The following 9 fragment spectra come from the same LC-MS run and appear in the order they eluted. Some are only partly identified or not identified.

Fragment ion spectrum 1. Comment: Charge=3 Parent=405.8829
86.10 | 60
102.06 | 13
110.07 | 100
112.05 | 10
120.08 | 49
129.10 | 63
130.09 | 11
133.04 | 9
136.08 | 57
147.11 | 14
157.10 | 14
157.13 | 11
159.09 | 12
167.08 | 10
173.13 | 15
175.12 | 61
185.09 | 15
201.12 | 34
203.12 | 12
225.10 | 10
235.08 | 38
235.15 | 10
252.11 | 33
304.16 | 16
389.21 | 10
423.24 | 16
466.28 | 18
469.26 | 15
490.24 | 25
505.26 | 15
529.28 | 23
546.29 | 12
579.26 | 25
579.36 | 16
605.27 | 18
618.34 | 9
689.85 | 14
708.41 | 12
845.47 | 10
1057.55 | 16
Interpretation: unknown
Seems to contain ions of: VNHPSLPSHPDHELYKR (5+, m/z 406.01): y1 175.12, y3 466.28, y4 579.36, y5 708.41, y6 845.47, y8 1057.55

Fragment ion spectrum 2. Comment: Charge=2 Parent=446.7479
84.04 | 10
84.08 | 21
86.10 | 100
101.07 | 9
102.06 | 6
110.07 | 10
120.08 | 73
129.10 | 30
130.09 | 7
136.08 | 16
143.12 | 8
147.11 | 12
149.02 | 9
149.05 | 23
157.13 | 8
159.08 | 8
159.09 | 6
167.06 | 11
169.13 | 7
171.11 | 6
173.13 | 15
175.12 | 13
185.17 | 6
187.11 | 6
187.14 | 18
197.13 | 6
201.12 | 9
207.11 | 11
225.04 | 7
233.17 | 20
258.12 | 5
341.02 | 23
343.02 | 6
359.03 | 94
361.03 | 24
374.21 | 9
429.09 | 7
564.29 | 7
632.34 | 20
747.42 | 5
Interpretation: FIDTAGLR - long shot, 35%
Marked peaks:
- 86.10: immonium L/I
- 120.08: immonium F
- 175.12: y1
- 233.17: a2
- 632.34: y6

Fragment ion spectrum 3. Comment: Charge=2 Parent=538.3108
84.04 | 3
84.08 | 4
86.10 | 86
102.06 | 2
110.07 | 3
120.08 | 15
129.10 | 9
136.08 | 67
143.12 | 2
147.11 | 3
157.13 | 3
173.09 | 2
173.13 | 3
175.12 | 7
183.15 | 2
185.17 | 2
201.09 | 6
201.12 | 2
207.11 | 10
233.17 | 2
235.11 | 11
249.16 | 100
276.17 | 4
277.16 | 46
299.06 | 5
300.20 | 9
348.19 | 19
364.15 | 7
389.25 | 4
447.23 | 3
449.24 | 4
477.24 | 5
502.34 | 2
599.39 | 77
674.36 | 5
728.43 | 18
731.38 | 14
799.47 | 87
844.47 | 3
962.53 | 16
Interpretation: IYAEPIITR - near certain, 99%
Marked peaks:
- 84.04: immonium E-H2O
- 86.10: immonium L/I
- 102.06: immonium E
- 136.08: immonium Y
- 173.09: int AE-CO
- 175.12: y1
- 201.09: int AE
- 207.11: int YA-CO
- 235.11: int YA
- 249.16: a2
- 276.17: y2
- 277.16: b2
- 300.20: y5++
- 348.19: b3
- 364.15: int YAE
- 389.25: y3
- 449.24: a4
- 477.24: b4
- 502.34: y4
- 599.39: y5
- 728.43: y6
- 799.47: y7
- 962.53: y8

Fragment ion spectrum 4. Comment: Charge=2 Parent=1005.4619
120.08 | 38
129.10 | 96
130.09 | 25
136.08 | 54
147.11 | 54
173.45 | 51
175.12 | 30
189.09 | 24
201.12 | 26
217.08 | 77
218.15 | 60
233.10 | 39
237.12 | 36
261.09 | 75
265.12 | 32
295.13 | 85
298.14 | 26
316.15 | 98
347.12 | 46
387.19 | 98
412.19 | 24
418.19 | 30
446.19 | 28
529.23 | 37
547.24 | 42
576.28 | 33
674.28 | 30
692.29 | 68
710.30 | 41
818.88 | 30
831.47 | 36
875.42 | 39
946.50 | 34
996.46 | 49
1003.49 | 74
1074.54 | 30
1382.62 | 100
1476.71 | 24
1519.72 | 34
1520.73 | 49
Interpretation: no confident match

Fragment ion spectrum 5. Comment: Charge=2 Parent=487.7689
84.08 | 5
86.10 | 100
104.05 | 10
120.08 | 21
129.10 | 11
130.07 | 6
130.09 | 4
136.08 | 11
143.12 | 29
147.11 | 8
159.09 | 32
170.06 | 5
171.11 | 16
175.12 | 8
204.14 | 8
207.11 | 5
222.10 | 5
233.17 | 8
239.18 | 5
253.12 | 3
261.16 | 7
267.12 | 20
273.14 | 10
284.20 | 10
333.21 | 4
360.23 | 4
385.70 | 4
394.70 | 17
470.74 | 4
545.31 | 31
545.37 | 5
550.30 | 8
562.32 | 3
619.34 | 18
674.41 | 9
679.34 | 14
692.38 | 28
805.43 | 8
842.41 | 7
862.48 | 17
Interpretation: NWEVISVK - likely, 75%
Marked peaks:
- 84.08: immonium K-NH3
- 86.10: immonium L/I
- 129.10: y1-H2O
- 130.09: y1-NH3
- 147.11: y1
- 159.09: immonium W
- 273.14: a2
- 333.21: y3
- 545.37: y5
- 674.41: y6

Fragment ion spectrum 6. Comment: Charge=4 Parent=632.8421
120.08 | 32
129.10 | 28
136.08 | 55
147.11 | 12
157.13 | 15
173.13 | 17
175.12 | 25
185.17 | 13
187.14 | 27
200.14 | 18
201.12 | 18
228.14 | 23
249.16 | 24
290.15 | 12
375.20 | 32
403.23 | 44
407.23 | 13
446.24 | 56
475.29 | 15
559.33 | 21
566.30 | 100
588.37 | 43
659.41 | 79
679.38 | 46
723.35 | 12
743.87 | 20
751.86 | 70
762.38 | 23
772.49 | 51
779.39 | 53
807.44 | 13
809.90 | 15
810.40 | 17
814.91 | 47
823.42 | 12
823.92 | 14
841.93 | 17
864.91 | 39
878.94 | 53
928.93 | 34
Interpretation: not identified

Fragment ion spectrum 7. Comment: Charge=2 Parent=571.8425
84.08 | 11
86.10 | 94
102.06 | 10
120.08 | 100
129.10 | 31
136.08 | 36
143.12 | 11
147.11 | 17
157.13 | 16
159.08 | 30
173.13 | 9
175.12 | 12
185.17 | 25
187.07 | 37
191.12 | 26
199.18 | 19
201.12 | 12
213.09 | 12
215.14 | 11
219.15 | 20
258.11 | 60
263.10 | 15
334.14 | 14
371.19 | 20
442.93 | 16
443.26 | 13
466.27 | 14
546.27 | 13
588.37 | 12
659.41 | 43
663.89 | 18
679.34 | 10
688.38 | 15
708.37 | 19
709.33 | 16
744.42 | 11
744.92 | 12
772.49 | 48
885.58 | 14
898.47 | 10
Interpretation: EQIIAALEKK - very likely, 85%
Marked peaks:
- 84.08: immonium K-NH3
- 86.10: immonium L/I
- 102.06: a1
- 129.10: y1-H2O
- 147.11: y1
- 258.11: b2
- 371.19: b3
- 588.37: y5
- 659.41: y6
- 772.49: y7
- 885.58: y8

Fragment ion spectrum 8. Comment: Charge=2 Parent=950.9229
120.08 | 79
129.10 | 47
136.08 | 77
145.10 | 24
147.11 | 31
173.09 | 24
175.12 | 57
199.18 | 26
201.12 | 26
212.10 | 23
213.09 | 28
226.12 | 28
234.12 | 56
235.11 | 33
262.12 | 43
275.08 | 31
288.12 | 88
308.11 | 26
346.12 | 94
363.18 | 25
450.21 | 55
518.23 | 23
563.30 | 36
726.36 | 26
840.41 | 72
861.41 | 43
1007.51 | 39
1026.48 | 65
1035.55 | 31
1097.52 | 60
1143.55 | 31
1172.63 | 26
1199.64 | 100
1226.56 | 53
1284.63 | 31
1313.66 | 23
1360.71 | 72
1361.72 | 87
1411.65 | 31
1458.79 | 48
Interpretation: no confident match

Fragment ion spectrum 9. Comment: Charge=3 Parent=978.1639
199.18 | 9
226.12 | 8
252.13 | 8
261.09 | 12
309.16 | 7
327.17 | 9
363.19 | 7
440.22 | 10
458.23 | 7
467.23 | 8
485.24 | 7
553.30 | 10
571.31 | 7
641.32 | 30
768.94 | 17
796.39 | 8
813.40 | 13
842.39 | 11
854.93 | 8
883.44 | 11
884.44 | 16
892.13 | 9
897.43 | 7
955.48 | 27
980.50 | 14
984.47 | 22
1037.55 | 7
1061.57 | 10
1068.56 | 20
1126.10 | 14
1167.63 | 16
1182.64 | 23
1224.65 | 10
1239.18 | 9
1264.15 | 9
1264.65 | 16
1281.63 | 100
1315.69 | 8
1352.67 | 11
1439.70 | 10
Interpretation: unidentified

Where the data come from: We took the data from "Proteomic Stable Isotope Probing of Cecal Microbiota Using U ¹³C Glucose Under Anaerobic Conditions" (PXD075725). The sample: organism: mouse cecal microbiota; treatment: 100% U-13C glucose labelling; medium: deoxygenated M9 medium with 0.3 g/L sodium thioglycolate; setting: anaerobic incubation. Enzyme used for proteolysis: trypsin. Fragment spectra were generated by HCD and measured on Orbitrap Fusion Lumos.